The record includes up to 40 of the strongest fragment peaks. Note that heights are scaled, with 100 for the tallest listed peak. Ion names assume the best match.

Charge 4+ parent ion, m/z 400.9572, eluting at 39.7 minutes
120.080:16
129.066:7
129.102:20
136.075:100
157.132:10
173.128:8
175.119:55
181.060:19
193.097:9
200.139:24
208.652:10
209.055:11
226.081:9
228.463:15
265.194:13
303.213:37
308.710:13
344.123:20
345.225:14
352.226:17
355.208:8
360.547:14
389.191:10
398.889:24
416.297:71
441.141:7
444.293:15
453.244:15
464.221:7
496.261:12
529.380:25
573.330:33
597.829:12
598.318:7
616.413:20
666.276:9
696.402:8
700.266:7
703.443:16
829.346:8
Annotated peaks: y1 at 175.119; y2 at 303.213; y3 at 416.297; y3^2 at 208.652; y4 at 529.380; y4^2 at 265.194; y5 at 616.413; y5^2 at 308.710; y6 at 703.443; y6^2 at 352.226; y9^3 at 360.547; y10^2 at 597.829; y10^3 at 398.889; y11^3 at 453.244; y3-17^2 at 200.139; b2-18 at 226.081; internal RGYS at 464.221; imm(Y) at 136.075
Top candidate: ENYDRGYSSLLKR
Chance of being right: 99%
Modifications: none; Theoretical neutral mass: 1599.8005 Da; Intensity explained: 64%; Bonds covered: 9 of 12; From protein: Probable ATP-dependent RNA helicase DDX5 (DDX5, P17844); Taxon: Homo sapiens; Residues the ladder does not order: E1-N2, R5-Y7

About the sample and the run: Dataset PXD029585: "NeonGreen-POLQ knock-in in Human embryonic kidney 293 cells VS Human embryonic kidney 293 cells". The analysed material came from Homo sapiens. Protease for the digest: trypsin. The spectra come from Orbitrap Exploris 480, and fragmentation was by HCD.